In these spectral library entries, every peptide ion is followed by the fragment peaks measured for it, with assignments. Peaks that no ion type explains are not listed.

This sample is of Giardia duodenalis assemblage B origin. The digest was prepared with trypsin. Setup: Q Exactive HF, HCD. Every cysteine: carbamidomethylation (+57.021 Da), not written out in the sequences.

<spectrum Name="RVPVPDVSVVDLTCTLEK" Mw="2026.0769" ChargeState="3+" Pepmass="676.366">
<mz_values>832.468 979.478 664.383 1078.544 452.299 850.482 751.365 949.550 416.738 650.319 864.451 763.449 1163.644 147.113 921.553 312.156 330.166 213.088 425.743 187.108 159.113 490.286 258.147 466.267 389.237</mz_values>
<intensity_values>999 886 827 796 685 639 614 600 532 385 384 260 255 245 238 229 187 178 176 151 148 146 138 134 123</intensity_values>
<label>"b8-H2O" "y8" "b6" "y9" "b4" "b8" "y6" "b9" "b8-H2O++" "y5" "y7" "b7" "b11" "y1" "a9" "int. VPD" "int. DLT" "int. PD" "b8++" "int. VS" "int. VS-CO" "y4" "y2-H2O" "b9-H2O++" "y3"</label>
</spectrum>
Posterior probability: 99%

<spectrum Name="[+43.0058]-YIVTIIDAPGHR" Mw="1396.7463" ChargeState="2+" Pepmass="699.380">
<mz_values>320.160 207.076 537.289 979.531 136.076 765.400 502.266 652.315 175.119 110.071 878.483 1078.598 179.082 419.230 466.252 201.122 187.144 520.279 215.139 173.128</mz_values>
<intensity_values>999 984 799 780 738 688 450 430 421 397 397 318 289 283 268 265 169 161 156 150</intensity_values>
<label>"b2" "b1" "y5" "y9" "immonium Y" "y7" "b4-H2O" "y6" "y1" "immonium H" "y8" "y10" "a1" "b3" "y4" "int. VT" "int. TI-CO" "b4" "int. TI" "int. VT-CO"</label>
</spectrum>
Posterior probability: 90%

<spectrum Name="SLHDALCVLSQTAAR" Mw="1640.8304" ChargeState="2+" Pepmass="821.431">
<mz_values>1005.513 133.043 721.365 1304.662 175.119 1189.636 1118.603 633.330 524.247 338.183 453.209 746.415 320.171 845.490 637.326 173.129</mz_values>
<intensity_values>999 987 975 848 618 603 508 501 495 429 385 365 309 275 271 180</intensity_values>
<label>"y9" "immonium C(cam)" "y13++" "y12" "y1" "y11" "y10" "y6" "b5" "b3" "b4" "y7" "b3-H2O" "y8" "b6" "a2"</label>
</spectrum>
Posterior probability: 90%